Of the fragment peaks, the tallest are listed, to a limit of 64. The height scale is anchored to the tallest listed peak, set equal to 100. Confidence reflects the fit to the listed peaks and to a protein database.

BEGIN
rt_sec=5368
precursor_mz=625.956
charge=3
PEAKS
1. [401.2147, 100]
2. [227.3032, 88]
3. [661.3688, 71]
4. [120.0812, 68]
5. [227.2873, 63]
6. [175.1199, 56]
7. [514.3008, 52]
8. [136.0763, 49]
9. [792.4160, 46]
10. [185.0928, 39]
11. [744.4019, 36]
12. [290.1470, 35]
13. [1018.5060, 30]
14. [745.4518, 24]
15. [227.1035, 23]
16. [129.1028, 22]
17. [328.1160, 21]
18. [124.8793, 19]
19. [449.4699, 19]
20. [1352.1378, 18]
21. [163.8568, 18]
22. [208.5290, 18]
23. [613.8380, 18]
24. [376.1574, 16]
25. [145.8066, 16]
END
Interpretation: DPDTWKDPEMFLPER
Probability: 99%
Competing matches: none found
Modifications: none
Formula: C84H122N20O27S
Explained intensity: 52%
Cleavages seen: 7 of 14
Interpreted peaks:
- 401.2147: y3
- 661.3688: y5
- 120.0812: F immonium
- 175.1199: y1
- 514.3008: y4
- 792.4160: y6
- 185.0928: a2
- 1018.5060: y8
- 227.1035: internal PE
- 328.1160: b3

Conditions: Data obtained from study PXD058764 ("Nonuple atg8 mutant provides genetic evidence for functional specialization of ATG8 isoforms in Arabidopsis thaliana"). The sample was prepared from Arabidopsis thaliana. Experimental condition: strain: Col-0; material: seedlings, 7-day-old; extract: streptavidin pull-down of biotinylated proteins, on-bead trypsin digest. Protease: trypsin. Data were collected with HCD fragmentation on Orbitrap Exploris 480.